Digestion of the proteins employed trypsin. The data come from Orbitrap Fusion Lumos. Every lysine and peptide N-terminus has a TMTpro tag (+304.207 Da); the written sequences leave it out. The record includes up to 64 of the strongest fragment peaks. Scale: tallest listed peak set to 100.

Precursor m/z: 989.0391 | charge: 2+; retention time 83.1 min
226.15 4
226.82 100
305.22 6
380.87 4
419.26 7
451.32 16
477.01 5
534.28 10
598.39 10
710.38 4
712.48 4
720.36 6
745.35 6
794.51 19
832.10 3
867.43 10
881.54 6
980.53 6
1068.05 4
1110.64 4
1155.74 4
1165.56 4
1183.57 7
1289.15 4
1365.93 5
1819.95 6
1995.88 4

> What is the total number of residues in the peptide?
11 amino acid residues.

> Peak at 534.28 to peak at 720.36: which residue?
Peak-to-peak difference 186.08; matches tryptophan (W), residue mass 186.08.

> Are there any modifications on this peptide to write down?
None.

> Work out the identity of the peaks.
451.32 -> y1, 598.39 -> y2, 794.51 -> y4, 881.54 -> y5, 1110.64 -> y7, 419.26 -> b1, 534.28 -> b2, 720.36 -> b3, 867.43 -> b4, 1183.57 -> b7, 1165.56 -> b7-18, 980.53 -> prec-17^2, 305.22 -> whole tag

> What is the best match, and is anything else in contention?
NDWFTQSPVFK, 99%

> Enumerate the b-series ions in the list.
b1, b2, b3, b4 and b7.

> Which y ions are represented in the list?
y1, y2, y4, y5 and y7.

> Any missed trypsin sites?
None were missed.